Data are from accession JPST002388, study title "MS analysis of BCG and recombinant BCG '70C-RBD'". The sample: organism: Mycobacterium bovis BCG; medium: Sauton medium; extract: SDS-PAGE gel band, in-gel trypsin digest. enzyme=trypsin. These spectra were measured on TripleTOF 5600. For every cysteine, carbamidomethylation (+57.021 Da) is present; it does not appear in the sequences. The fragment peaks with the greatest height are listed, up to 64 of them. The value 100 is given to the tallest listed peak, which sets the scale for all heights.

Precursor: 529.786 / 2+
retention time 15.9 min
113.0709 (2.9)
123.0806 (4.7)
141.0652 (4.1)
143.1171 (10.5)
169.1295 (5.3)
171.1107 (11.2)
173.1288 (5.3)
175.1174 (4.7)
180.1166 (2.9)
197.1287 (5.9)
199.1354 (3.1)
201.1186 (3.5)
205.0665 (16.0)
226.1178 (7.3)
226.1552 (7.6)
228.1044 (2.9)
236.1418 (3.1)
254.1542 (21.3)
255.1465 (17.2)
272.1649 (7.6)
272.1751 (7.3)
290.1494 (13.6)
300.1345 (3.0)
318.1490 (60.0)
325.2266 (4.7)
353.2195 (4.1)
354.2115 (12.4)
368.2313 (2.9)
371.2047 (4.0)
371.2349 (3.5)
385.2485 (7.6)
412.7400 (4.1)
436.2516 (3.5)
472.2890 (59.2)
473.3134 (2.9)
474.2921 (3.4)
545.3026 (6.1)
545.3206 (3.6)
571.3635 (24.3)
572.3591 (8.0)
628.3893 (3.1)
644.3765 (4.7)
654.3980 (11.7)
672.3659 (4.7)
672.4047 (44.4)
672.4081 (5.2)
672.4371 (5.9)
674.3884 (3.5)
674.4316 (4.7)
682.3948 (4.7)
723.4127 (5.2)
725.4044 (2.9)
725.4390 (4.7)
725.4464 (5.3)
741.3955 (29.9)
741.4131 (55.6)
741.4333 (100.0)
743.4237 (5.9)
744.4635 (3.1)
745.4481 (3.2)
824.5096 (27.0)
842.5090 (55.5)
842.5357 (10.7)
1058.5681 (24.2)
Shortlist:
- M(ox)GIPVSSPVR [almost certain, 98%]
Theoretical neutral mass: 1057.5590 Da | Intensity explained: 32% | Cleavages seen: 6 of 9 | Observed mass: 1057.557 Da | Order not fixed by the main ion series: M1-G2, P8-V9
Identified fragments: 741.4333 y7; 318.1490 b3; 1058.5681 p; 205.0665 b2; 290.1494 a3; 354.2115 y3-NH3; 545.3026 y5; 723.4127 y7-H2O; 175.1174 y1; 644.3765 y6; 141.0652 b2-CH4SO; 371.2349 y3; 300.1345 b3-H2O